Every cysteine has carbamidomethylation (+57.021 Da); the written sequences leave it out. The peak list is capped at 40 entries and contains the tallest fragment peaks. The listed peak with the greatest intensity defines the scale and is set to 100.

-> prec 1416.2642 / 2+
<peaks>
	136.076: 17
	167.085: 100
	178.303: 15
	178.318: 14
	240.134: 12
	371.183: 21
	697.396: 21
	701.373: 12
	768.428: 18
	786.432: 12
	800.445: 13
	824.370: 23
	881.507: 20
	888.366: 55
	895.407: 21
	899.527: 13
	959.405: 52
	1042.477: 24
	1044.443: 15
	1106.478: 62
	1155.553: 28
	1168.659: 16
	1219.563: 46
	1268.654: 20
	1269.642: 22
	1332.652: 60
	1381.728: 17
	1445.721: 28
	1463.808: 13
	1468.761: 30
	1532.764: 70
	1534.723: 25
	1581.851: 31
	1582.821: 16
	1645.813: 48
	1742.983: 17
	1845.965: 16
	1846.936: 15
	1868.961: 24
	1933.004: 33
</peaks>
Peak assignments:
888.366 → y7
959.405 → y8
1106.478 → y9
1219.563 → y10
1332.652 → y11
1445.721 → y12
1532.764 → y13
1645.813 → y14
1845.965 → y16
1933.004 → y17
786.432 → b9
899.527 → b10
824.370 → y7-CH4SO
895.407 → y8-CH4SO
1042.477 → y9-CH4SO
1268.654 → y11-CH4SO
1381.728 → y12-CH4SO
1468.761 → y13-CH4SO
1581.851 → y14-CH4SO
697.396 → b8-H2O
768.428 → b9-H2O
881.507 → b10-H2O
1168.659 → b13-H2O
136.076 → immonium Y
Putative peptide: VVGTGTSLALSSLLSLLLFAGMQM(+15.99)YSR
ID confidence: 0.55
Lower-ranked matches: VVGTGTSLALSSLLSLLLFAGM(+15.99)QMYSR (prob. 0.35)
The fragments leave the site open.
From protein: Dolichyl-diphosphooligosaccharide--protein glycosyltransferase subunit KCP2 (KRTCAP2, Q8N6L1) | Protein positions: 2-28 | Protein's organism: Homo sapiens | Observed mass: 2830.514 Da

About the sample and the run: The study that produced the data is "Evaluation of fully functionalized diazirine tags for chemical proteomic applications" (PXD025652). The sample was taken from Homo sapiens. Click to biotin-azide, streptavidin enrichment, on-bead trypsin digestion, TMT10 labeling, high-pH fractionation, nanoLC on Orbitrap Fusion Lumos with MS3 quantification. Enzyme: trypsin. Run on Orbitrap Fusion Lumos, fragmented with HCD.